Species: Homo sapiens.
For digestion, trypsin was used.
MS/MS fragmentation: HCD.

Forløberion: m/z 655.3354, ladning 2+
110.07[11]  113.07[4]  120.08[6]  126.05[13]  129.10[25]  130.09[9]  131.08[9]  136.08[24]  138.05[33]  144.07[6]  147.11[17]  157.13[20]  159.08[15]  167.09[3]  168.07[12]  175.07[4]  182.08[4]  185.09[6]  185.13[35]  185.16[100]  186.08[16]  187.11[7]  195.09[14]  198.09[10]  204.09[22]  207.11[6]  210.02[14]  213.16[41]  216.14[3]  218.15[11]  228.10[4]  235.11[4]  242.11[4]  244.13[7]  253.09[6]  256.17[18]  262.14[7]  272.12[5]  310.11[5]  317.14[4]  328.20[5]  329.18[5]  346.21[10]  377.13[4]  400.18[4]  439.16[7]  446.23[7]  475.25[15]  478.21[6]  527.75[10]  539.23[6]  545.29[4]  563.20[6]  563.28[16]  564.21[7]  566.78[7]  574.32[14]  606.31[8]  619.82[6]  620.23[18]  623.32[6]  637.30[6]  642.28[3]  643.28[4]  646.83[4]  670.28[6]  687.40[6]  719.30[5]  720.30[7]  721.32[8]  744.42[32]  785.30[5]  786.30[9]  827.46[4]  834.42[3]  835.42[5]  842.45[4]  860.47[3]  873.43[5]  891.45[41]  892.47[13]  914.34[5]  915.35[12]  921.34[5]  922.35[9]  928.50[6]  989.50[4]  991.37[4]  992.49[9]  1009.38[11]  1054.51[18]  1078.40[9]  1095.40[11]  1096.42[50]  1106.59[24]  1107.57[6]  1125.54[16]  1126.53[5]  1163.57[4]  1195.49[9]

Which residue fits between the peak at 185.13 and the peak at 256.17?
The peaks are 71.04 apart, matching alanine (A) with residue mass 71.04.

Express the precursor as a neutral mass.
In daltons, 1308.656, from (m/z − 1.00728) × 2.

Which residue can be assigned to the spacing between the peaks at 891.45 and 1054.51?
The step is 163.06; tyrosine (Y) has residue mass 163.06 and matches it.

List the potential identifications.
ALAYGLDKSEDK - 0.99

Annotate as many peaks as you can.
129.10 = y1-H2O, 130.09 = y1-NH3, 136.08 = imm Y, 147.11 = y1, 157.13 = a2, 185.13 = b2, 244.13 = y2-H2O, 256.17 = b3, 262.14 = y2, 446.23 = y8(2+), 478.21 = y4, 527.75 = y9(2+), 563.28 = y10(2+), 606.31 = y5, 619.82 = y11(2+), 646.83 = precursor-NH3(2+), 721.32 = y6, 834.42 = y7, 873.43 = y8-H2O, 891.45 = y8, 1054.51 = y9, 1125.54 = y10, 1163.57 = b11

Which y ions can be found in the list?
y1, y2, y4, y5, y6, y7, y8, y9, y10 and y11.

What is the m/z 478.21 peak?
m/z 478.21 represents y4, namely the last 4 residues (SEDK), charge 1+.